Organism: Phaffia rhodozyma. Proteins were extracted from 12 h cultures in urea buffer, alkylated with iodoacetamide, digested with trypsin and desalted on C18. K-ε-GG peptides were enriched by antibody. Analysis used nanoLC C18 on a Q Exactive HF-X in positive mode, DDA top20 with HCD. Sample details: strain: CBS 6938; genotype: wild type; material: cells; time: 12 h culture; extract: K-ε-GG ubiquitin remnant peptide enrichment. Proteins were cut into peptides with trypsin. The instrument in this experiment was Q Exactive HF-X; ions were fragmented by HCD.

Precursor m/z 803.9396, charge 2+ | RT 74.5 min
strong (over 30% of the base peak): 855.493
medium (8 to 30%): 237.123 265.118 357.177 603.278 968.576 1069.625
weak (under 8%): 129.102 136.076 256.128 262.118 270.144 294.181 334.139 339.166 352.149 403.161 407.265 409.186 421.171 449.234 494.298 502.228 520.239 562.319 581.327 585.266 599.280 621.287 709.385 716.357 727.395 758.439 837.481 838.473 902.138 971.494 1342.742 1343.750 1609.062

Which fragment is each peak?
449.234 [y4]; 562.319 [y5 +I]; 758.439 [y7 +PV]; 855.493 [y8 +P]; 968.576 [y9 +I]; 1069.625 [y10 +T]; 265.118 [b2 +TY]; 352.149 [b3 +S]; 129.102 [y1-H2O]; 837.481 [y8-H2O]; 838.473 [y8-NH3]; 334.139 [b3-H2O]; 421.171 [b4-H2O]; 520.239 [b5-H2O]; 621.287 [b6-H2O]; 237.123 [a2]; 294.181 [int PPV]; 407.265 [int IPPV]; 494.298 [int PPVIS]; 581.327 [int PPVISS]; 136.076 [Imm-Y]

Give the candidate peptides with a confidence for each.
1. TYSSVTIPPVISSQK [near certain]

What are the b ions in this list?
b2 and b3.